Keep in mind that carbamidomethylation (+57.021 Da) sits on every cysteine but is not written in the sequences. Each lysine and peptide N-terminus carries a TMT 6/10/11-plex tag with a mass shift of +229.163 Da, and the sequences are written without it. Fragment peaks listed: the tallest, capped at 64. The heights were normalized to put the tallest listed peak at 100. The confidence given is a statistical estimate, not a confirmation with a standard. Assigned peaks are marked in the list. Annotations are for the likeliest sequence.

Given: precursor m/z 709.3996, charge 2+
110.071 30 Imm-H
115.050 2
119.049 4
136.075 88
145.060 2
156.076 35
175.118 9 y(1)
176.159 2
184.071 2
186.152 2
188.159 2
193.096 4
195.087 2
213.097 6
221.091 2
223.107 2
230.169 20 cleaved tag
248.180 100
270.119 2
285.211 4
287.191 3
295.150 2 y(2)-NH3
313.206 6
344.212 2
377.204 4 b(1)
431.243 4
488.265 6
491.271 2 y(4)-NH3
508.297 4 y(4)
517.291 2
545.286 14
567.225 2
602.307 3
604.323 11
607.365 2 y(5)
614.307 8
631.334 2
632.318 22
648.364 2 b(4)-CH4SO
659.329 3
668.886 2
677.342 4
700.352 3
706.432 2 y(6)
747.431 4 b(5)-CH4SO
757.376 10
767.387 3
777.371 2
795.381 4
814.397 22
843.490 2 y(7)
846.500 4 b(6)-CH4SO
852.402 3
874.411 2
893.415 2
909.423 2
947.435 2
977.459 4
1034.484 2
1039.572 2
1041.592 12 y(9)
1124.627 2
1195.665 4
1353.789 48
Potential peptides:
- M[+15.9949]PTHVVPVHR - 90%
Theoretical neutral mass: 1416.7863 Da
Order not fixed by the main ion series: P2-T3, P7-H9

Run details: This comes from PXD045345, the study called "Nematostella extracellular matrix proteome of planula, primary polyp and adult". The sample analysed here came from Nematostella vectensis. Sample conditions: material: decellularized mesoglea (extracellular matrix). Protease used: trypsin. Instrument used: Q Exactive.